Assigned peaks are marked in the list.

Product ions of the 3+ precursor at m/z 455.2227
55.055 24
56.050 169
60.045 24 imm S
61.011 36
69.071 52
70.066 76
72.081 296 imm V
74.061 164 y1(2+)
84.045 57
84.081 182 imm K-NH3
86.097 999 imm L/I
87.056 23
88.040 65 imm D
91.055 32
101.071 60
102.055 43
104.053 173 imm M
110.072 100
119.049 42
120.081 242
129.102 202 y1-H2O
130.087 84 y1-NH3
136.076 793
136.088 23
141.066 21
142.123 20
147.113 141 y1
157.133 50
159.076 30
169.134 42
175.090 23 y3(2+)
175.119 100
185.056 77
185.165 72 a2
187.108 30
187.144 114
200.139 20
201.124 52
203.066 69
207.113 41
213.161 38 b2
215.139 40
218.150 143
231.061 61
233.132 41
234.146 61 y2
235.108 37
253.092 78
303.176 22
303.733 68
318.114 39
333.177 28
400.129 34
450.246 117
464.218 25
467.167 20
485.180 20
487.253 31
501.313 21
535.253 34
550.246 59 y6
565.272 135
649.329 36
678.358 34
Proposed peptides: {"VIVGDAGAMGGSDSK": "90%"}
Molecular formula: C55H94N16O22S
Calculated monoisotopic mass: 1362.6449 Da
Precursor mass error: +1.0 ppm
Share of listed intensity explained: 42%
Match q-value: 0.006
Protein: Proline--tRNA ligase (proS, A0ABM9MRV8)
Location: 194-208
Taxon: Fructobacillus tropaeoli
Residues whose order the peaks leave open: V1-I2, V3-M9, G10-S12

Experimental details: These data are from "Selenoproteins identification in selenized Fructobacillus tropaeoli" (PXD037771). Biological source: Fructobacillus tropaeoli. Conditions of this sample: strain: CRL 2034; material: cell-free extract; medium: MRSf; time: 24 h growth; extract: size-exclusion chromatography selenium peak fraction, trypsin digest. The proteins were cleaved with trypsin. Instrument = Q Exactive HF; fragmentation = HCD.